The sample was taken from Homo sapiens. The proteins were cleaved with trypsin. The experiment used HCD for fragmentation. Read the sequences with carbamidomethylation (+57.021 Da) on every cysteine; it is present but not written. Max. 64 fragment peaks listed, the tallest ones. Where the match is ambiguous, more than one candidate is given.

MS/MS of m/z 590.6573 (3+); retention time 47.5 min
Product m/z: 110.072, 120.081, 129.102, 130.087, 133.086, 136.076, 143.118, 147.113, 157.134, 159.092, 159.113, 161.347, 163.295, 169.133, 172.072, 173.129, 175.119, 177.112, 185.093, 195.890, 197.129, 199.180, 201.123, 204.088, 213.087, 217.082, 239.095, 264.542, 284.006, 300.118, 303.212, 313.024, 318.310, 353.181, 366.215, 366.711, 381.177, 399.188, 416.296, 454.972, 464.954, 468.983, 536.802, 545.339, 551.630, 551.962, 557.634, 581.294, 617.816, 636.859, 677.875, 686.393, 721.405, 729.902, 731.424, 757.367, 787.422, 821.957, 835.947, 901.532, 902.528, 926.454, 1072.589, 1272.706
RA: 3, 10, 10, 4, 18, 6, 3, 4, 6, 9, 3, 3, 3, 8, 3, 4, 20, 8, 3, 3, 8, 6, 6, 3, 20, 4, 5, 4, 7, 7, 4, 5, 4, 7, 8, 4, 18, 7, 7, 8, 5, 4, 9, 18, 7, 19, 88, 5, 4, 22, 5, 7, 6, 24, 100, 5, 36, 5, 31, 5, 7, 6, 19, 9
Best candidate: VPDSVSLGNGIWELKR
Reliability: 99%
PTMs: none; Monoisotopic mass: 1768.9472 Da; Bonds covered: 13 of 15; Protein match: Cytoplasmic tyrosine-protein kinase BMX (BMX, P51813); Position in protein: 399-414; Organism: Homo sapiens; Residues whose order the peaks leave open: S6-L7, G8-N9
Ions assigned: y1 175.119, y2 303.212, y3 416.296, y4 545.339, y5 731.424, y5^2+ 366.215, y7 901.532, y9 1072.589, y9^2+ 536.802, y11 1272.706, y11^2+ 636.859, y12^2+ 686.393, y13^2+ 729.902, y14^2+ 787.422, y15^2+ 835.947, y15^3+ 557.634, b2 197.129, b4 399.188, b10 926.454, y12-NH3^2+ 677.875, b4-H2O 381.177, a2 169.133, int. GN 172.072, int. SL-CO 173.129, int. PD-CO 185.093, int. SL 201.123, int. PD 213.087, int. PDS 300.118, W immonium 159.092